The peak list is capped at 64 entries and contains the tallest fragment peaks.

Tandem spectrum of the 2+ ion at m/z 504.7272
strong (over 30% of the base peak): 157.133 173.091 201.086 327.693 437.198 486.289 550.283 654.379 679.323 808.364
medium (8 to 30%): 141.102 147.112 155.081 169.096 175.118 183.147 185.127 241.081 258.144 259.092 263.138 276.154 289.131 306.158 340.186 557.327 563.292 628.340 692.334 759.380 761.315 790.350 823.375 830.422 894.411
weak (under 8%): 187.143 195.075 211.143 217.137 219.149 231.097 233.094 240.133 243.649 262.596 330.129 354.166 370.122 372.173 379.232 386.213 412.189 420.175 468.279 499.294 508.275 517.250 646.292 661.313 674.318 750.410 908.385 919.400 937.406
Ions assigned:
173.091  a2
175.118  y1
201.086  b2
289.131  y2-NH3
306.158  y2
330.129  b3
354.166  internal-EEI-H2O
372.173  internal-EEI
420.175  y3-NH3
437.198  y3
550.283  y4
661.313  y5-H2O
679.323  y5
790.350  y6-H2O
808.364  y6
919.400  y7-H2O
937.406  y7
Assignment: AEEEIMMR, high, 99%
Modified residues: none
Monoisotopic mass: 1007.4416 Da
Precursor mass error: -1.7 ppm
Matched intensity: 39%
Cleavages seen: 7 of 7
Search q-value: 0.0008
Precursor neutral mass: 1007.440 Da
Residues the ladder does not order: none

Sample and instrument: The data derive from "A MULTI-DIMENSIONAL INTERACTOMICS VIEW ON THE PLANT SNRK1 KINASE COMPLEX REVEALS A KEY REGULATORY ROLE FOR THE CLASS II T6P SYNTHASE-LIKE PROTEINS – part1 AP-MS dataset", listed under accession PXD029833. Sample species: Arabidopsis thaliana. Cleavage enzyme: trypsin.